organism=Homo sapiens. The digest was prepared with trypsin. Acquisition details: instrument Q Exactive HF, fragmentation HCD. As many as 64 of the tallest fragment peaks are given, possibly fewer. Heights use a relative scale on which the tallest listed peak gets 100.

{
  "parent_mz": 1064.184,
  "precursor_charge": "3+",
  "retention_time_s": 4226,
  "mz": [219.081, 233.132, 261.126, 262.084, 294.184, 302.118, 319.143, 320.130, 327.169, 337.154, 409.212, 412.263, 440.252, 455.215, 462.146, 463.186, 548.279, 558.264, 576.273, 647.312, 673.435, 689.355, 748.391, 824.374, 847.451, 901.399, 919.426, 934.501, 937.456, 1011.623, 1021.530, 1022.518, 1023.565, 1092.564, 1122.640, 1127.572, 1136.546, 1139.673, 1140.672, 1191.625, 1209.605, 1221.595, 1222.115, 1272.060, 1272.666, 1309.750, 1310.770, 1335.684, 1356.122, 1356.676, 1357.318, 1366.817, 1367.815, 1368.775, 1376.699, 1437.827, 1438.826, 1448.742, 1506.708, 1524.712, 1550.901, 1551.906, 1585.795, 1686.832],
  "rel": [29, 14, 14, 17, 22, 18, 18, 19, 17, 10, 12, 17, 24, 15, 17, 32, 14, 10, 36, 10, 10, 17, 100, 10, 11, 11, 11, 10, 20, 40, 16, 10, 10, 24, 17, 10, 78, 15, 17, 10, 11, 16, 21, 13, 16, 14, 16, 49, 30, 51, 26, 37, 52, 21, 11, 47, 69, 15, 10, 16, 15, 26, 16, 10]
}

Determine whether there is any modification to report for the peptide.
Yes, the following: carbamidomethylation on C4.

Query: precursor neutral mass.
It is 3189.530 Da, since (m/z − 1.00728) × 3 gives that value.

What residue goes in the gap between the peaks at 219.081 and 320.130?
The two peaks differ by 101.049; this matches threonine (T), residue mass 101.048.

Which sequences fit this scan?
1. SMTC[Carbamidomethyl]PATGIPEDMLTHIGSVASSVPLEDFK	high

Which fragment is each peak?
219.081 (b2) | 294.184 (y2) | 302.118 (b3-H2O) | 320.130 (b3) | 327.169 (internal-PATG) | 409.212 (y3) | 440.252 (internal-PATGI) | 455.215 (internal-IPED) | 462.146 (b4-H2O) | 748.391 (y6) | 847.451 (y7) | 901.399 (b9-H2O) | 919.426 (b17-H2O 2+) | 934.501 (y8) | 1021.530 (y9) | 1092.564 (y10) | 1127.572 (y21-H2O 2+) | 1136.546 (y21 2+) | 1191.625 (y11) | 1221.595 (y23 2+) | 1335.684 (y13) | 1448.742 (y14) | 1585.795 (y15)
Further peaks fit a co-eluting peptide: M[Oxidation]ISDLIAGGIQPLQNLSVLK (2+, m/z 1063.61): 261.126 (b2) | 463.186 (b4) | 576.273 (b5) | 689.355 (b6) | 1011.623 (y9) | 1366.817 (y13)